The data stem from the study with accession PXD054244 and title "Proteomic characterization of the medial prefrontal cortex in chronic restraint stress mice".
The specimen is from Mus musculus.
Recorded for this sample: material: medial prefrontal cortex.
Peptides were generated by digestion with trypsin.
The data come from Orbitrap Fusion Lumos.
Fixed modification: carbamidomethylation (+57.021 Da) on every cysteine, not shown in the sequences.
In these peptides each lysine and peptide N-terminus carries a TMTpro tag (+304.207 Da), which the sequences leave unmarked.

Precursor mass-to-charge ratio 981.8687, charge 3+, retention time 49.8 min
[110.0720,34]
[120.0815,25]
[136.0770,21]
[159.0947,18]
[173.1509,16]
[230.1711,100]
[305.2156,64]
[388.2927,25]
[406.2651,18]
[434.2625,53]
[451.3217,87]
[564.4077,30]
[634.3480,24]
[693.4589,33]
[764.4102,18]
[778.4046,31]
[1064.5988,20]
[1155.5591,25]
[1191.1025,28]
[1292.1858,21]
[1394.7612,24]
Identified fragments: 451.3217: y1, 564.4077: y2, 693.4589: y3, 1064.5988: y6, 434.2625: b1, 634.3480: b3, 778.4046: b5, 1155.5591: b8, 406.2651: a1, 120.0815: Imm-F, 136.0770: Imm-Y, 305.2156: intact tag
Likeliest peptide: EAEGSFTEYEKEIEELK (confident, 99%)
PTMs: only the fixed ones
Molecular formula: C113[13C]21H210N22[15N]6O44
Precursor error: +8.8 ppm
Share of listed intensity explained: 60%
Source protein: Nuclear autoantigenic sperm protein (Nasp, Q99MD9)
Position in protein: 613-629
Precursor neutral mass: 2942.584 Da
Order taken from the database: A2-E3, G4-S5, F6-E8, Y9-K11, E12-E14